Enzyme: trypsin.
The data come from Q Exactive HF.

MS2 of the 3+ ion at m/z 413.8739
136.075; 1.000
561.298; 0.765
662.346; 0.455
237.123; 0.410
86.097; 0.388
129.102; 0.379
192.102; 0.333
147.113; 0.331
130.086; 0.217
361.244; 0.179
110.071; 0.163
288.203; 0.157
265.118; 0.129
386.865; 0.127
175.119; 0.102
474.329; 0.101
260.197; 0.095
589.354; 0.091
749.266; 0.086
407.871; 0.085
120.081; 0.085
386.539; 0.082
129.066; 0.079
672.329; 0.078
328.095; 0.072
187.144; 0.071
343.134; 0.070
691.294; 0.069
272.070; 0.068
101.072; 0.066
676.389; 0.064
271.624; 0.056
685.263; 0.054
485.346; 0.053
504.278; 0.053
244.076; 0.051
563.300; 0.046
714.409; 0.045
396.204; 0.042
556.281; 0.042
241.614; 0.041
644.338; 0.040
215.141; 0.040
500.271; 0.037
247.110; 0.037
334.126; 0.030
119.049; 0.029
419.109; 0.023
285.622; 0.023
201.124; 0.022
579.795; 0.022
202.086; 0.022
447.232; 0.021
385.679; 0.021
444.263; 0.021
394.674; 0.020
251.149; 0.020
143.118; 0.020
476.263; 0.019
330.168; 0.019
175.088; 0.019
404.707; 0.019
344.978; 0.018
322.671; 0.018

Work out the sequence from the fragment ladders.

The neutral mass of the precursor (m/z 413.8739, 3+) is 1238.600 Da.

The y series is read from the C-terminus and starts from water plus a proton (19.018):
y1 147.113: +128.095 = K
y2 260.197: +113.084 = L/I
y3 361.244: +101.047 = T
y4 474.329: +113.085 = L/I
y5 589.354: +115.025 = D
y6 676.389: +87.035 = S
Last y ion to whole peptide (MH+): 563.22 = an unresolved gap

Result: [563.22]SDLTLK, incomplete where a mass is shown. Each L may be isoleucine.

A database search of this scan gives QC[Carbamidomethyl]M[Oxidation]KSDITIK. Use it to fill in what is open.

QC[Carbamidomethyl]M[Oxidation]K weighs 563.220, for the gap of 563.22.
Its calculated mass is 1238.600 Da, and the precursor gives 1238.600.

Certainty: near certain
Peak assignments:
86.097 → immonium L/I
101.072 → a1
129.102 → y1-18
130.086 → y1-17
147.113 → y1
260.197 → y2
272.070 → b2-17
330.168 → int. DIT
361.244 → y3
407.871 → precursor-18^3
419.109 → b3-17
444.263 → y8-64^2
474.329 → y4
476.263 → y8^2
556.281 → y9^2
589.354 → y5
676.389 → y6
749.266 → b6-17